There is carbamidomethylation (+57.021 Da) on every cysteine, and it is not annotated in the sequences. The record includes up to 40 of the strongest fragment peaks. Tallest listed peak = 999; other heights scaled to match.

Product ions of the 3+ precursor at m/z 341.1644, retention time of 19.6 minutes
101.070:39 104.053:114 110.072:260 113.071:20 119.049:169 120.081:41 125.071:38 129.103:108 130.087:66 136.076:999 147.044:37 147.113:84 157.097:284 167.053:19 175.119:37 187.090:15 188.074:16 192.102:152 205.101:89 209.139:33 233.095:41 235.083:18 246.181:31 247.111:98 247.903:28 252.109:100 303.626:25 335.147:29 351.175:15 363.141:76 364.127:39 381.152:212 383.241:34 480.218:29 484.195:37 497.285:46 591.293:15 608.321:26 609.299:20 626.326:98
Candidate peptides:
- YTMENHVK 0.99
Modified residues: none | Error: +1.5 ppm | Intensity explained: 70% | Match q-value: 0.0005 | Observed mass: 1020.471 Da | Residues the ladder does not order: Y1-M3
Assigned peaks:
- imm. M, 104.05
- imm. H, 110.07
- y1-H2O, 129.10
- y1-NH3, 130.09
- imm. Y, 136.08
- y1, 147.11
- TM-CO internal, 205.10
- TM internal, 233.10
- y2, 246.18
- b2-H2O, 247.11
- NH internal, 252.11
- NHV internal, 351.18
- ENH-H2O internal, 363.14
- ENH internal, 381.15
- y3, 383.24
- ENHV internal, 480.22
- y4, 497.29
- y5-H2O, 608.32
- y5-NH3, 609.30
- y5, 626.33

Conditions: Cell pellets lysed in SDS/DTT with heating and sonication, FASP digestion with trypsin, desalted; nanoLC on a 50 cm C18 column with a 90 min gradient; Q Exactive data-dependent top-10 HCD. Sample conditions: material: cell pellet. The peptides result from digestion with trypsin. The instrument was Q Exactive.